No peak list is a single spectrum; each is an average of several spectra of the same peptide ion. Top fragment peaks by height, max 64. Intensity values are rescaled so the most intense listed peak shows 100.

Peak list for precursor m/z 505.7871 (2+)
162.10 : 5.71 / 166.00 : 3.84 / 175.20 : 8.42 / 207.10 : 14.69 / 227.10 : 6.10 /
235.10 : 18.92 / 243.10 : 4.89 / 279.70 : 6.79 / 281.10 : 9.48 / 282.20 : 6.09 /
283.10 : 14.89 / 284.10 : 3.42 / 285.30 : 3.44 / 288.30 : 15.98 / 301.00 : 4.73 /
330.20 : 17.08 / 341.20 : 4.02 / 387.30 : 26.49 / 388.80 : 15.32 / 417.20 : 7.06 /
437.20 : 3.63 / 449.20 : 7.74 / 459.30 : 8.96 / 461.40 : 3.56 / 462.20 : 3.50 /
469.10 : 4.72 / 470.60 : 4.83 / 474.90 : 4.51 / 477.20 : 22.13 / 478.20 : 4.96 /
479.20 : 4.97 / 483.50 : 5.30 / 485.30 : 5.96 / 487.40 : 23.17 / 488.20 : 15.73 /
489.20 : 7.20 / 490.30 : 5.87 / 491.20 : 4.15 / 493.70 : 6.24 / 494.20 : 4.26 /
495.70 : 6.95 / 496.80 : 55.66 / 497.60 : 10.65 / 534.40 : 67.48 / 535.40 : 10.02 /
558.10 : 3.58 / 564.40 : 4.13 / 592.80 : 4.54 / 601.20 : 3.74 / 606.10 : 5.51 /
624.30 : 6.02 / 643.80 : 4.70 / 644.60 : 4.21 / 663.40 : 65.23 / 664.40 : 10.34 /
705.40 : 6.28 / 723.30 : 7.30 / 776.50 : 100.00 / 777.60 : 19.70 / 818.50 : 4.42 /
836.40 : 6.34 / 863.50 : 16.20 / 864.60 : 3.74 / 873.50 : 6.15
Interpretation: FSLEFVIR
Confidence in the match: 0.99
Modifications: none; Monoisotopic mass: 1009.5597 Da; Intensity explained: 68%; From protein: Pescadillo homolog (ppp1, O60164); Position in protein: 367-374; Residues the ladder does not order: none
What each peak is:
162.10 : 5.71 (unknown) / 166.00 : 3.84 (unknown) / 175.20 : 8.42 (y1) / 207.10 : 14.69 (a2) / 227.10 : 6.10 (unknown) /
235.10 : 18.92 (b2) / 243.10 : 4.89 (unknown) / 279.70 : 6.79 (unknown) / 281.10 : 9.48 (unknown) / 282.20 : 6.09 (unknown) /
283.10 : 14.89 (unknown) / 284.10 : 3.42 (unknown) / 285.30 : 3.44 (unknown) / 288.30 : 15.98 (y2) / 301.00 : 4.73 (unknown) /
330.20 : 17.08 (b3-H2O) / 341.20 : 4.02 (unknown) / 387.30 : 26.49 (y3) / 388.80 : 15.32 (y6²⁺) / 417.20 : 7.06 (unknown) /
437.20 : 3.63 (unknown) / 449.20 : 7.74 (unknown) / 459.30 : 8.96 (b4-H2O) / 461.40 : 3.56 (unknown) / 462.20 : 3.50 (unknown) /
469.10 : 4.72 (unknown) / 470.60 : 4.83 (unknown) / 474.90 : 4.51 (unknown) / 477.20 : 22.13 (b4) / 478.20 : 4.96 (b4+i) /
479.20 : 4.97 (unknown) / 483.50 : 5.30 (unknown) / 485.30 : 5.96 (unknown) / 487.40 : 23.17 (unknown) / 488.20 : 15.73 (unknown) /
489.20 : 7.20 (unknown) / 490.30 : 5.87 (unknown) / 491.20 : 4.15 (unknown) / 493.70 : 6.24 (unknown) / 494.20 : 4.26 (unknown) /
495.70 : 6.95 (unknown) / 496.80 : 55.66 (prec-H2O²⁺) / 497.60 : 10.65 (unknown) / 534.40 : 67.48 (y4) / 535.40 : 10.02 (y4+i) /
558.10 : 3.58 (unknown) / 564.40 : 4.13 (unknown) / 592.80 : 4.54 (unknown) / 601.20 : 3.74 (unknown) / 606.10 : 5.51 (unknown) /
624.30 : 6.02 (b5) / 643.80 : 4.70 (unknown) / 644.60 : 4.21 (unknown) / 663.40 : 65.23 (y5) / 664.40 : 10.34 (y5+i) /
705.40 : 6.28 (b6-H2O) / 723.30 : 7.30 (b6) / 776.50 : 100.00 (y6) / 777.60 : 19.70 (y6+i) / 818.50 : 4.42 (b7-H2O) /
836.40 : 6.34 (b7) / 863.50 : 16.20 (y7) / 864.60 : 3.74 (y7+i) / 873.50 : 6.15 (unknown)

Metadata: Biological source: Schizosaccharomyces pombe. Note that fragmentation was by CID. Low-resolution MS/MS; allow 0.5 m/z on fragment masses.